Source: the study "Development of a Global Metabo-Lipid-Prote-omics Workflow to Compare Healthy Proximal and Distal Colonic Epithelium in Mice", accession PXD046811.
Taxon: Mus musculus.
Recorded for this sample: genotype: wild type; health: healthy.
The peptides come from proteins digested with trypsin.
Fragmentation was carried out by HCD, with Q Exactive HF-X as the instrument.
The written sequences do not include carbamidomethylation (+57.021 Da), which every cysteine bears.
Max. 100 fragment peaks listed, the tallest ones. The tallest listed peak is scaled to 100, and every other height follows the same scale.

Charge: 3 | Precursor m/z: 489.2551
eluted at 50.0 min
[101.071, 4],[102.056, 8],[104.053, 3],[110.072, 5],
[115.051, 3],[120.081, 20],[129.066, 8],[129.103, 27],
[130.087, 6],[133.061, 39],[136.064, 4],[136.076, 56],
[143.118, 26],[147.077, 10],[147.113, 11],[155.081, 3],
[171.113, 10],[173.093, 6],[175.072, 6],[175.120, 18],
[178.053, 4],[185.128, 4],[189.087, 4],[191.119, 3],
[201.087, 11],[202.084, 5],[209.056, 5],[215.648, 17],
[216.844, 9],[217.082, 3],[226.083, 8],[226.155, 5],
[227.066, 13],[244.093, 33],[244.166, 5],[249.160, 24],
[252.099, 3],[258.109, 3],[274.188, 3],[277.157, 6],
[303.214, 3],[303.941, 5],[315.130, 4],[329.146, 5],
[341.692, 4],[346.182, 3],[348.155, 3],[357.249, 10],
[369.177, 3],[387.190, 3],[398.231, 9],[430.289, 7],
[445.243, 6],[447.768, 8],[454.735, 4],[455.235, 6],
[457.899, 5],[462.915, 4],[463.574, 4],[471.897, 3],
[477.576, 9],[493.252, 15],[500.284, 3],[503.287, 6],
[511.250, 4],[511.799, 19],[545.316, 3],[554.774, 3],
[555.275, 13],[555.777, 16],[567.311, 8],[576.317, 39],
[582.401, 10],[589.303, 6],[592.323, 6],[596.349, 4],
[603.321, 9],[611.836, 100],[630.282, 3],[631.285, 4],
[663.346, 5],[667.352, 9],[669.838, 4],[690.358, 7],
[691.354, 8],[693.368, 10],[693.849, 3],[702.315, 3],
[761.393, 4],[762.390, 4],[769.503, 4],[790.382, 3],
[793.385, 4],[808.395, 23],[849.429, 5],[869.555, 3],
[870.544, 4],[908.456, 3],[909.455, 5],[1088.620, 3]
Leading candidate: DQAEQVLHDVRR
Match probability: 0.99
Modifications: none | Share of listed intensity explained: 36% | Backbone bonds with an ion: 9 of 11 | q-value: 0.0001 | Source protein: Trifunctional purine biosynthetic protein adenosine-3 (Gart, Q64737) | Protein's organism: Mus musculus | Precursor neutral mass: 1464.743 Da | Order taken from the database: D1-Q2, V10-R11
What each peak is: y1 (175.120); y3 (430.289); y3^2 (215.648); y4 (545.316); y5^2 (341.692); y6^2 (398.231); y7^2 (447.768); y8^2 (511.799); y9^2 (576.317); y10^2 (611.836); b2 (244.093); b3 (315.130); y8-17^2 (503.287); y9-18^2 (567.311); y10-17^2 (603.321); y11-17^2 (667.352); b2-18 (226.083); b2-17 (227.066); internal-QAE (329.146); Q immonium (101.071); E immonium (102.056); H immonium (110.072)
Further peaks fit a co-eluting peptide: AVDTVFNGR (2+), giving b2 (171.113); y3 (346.182); b4 (387.190); y4 (493.252); y5 (592.323); y6 (693.368); y7 (808.395)